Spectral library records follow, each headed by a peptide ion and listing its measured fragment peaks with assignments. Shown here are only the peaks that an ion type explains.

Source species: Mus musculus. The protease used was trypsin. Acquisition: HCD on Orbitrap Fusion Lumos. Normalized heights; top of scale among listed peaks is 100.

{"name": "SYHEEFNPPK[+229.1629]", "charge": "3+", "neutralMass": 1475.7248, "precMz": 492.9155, "peakList": [[120.0807, 17, "imm(F)"], [136.0756, 2, "imm(Y)"], [223.1077, 4, "a2"], [230.1701, 12, "whole tag"], [237.1678, 10, "y2(2+)"], [239.1138, 3, "internal-HE-CO"], [249.0981, 3, "internal-HE-H2O"], [259.0924, 1, "internal-EE"], [262.1186, 1, "internal-FN"], [267.1089, 11, "internal-HE"], [285.6943, 15, "y3(2+)"], [301.1295, 3, "internal-YH"], [370.1510, 11, "b3-H2O"], [376.2758, 35, "y1"], [378.1409, 8, "internal-HEE-H2O"], [388.1616, 18, "b3"], [396.1516, 6, "internal-HEE"], [430.1724, 2, "internal-YHE"], [473.3285, 100, "y2"], [489.2094, 3, "a4"], [499.1941, 1, "b4-H2O"], [517.2042, 16, "b4"], [543.2202, 2, "internal-HEEF"], [552.3713, 1, "y3-H2O"], [559.2146, 2, "internal-YHEE"], [570.3813, 14, "y3"], [618.2519, 3, "a5"], [628.2358, 2, "b5-H2O"], [646.2466, 19, "b5"], [765.3198, 4, "a6"], [775.3034, 2, "b6-H2O"], [793.3146, 7, "b6"], [907.3571, 4, "b7"]]}
Reliability: confident

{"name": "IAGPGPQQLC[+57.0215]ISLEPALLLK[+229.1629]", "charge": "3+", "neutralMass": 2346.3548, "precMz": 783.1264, "peakList": [[133.0430, 8, "imm(C(cam))"], [185.1282, 6, "b2"], [226.1187, 8, "internal-AGP"], [230.1701, 39, "whole tag"], [252.1343, 6, "internal-PGP"], [282.1813, 18, "internal-PAL"], [354.1777, 6, "internal-PQQ"], [376.2757, 100, "y1"], [380.1927, 6, "internal-PGPQ"], [395.2651, 6, "internal-PALL"], [489.3600, 89, "y2"], [508.2516, 10, "internal-PGPQQ"], [602.4442, 53, "y3"], [621.3369, 11, "b7"], [715.5284, 20, "y4"], [749.3942, 18, "b8"], [786.5643, 10, "y5"], [862.4786, 11, "b9"], [883.6171, 46, "y6"], [1022.5069, 11, "b10"], [1204.6160, 6, "b12-H2O"]]}
Reliability: confident

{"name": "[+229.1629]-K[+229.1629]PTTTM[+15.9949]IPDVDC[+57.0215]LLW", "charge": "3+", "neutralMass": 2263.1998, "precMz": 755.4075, "peakList": [[133.0430, 8, "imm(C(cam))"], [159.0917, 5, "imm(W)"], [205.0972, 14, "y1"], [213.0871, 17, "internal-PD"], [230.1703, 6, "whole tag"], [276.0650, 3, "internal-DC[+57.0215]"], [312.1556, 8, "internal-PDV"], [318.1814, 9, "y2"], [427.1827, 23, "internal-PDVD"], [443.7923, 3, "b4(2+)"], [485.3107, 5, "b5-H2O(2+)"], [494.3161, 16, "b5(2+)"], [558.8286, 7, "b6-H2O(2+)"], [559.4341, 3, "a1"], [567.8337, 100, "b6(2+)"], [587.2134, 5, "internal-PDVDC[+57.0215]"], [587.4284, 21, "b1"], [624.3757, 90, "b7(2+)"], [730.4154, 61, "b9(2+)"], [779.9490, 10, "b10(2+)"], [837.4626, 32, "b11(2+)"], [886.5754, 3, "b4"], [917.4781, 5, "b12(2+)"], [987.6229, 8, "b5"], [1070.6605, 15, "b6-CH4SO"], [1134.6582, 19, "b6"], [1183.7441, 19, "b7-CH4SO"], [1219.7491, 9, "a7"], [1247.7424, 27, "b7"]]}
Reliability: confident

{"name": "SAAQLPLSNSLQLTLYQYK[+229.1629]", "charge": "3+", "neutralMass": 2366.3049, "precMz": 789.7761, "peakList": [[136.0757, 28, "imm(Y)"], [159.0764, 18, "b2"], [230.1134, 14, "b3"], [230.1702, 51, "whole tag"], [298.1761, 9, "internal-PLS"], [358.1724, 18, "b4"], [376.2759, 100, "y1"], [412.2195, 10, "internal-PLSN"], [454.2299, 10, "b5-NH3"], [471.2565, 16, "b5"], [499.2514, 12, "internal-PLSNS"], [539.3393, 74, "y2"], [650.3715, 17, "y3-NH3"], [667.3977, 47, "y3"], [830.4606, 58, "y4"], [1044.5907, 25, "y6"]]}
Reliability: confident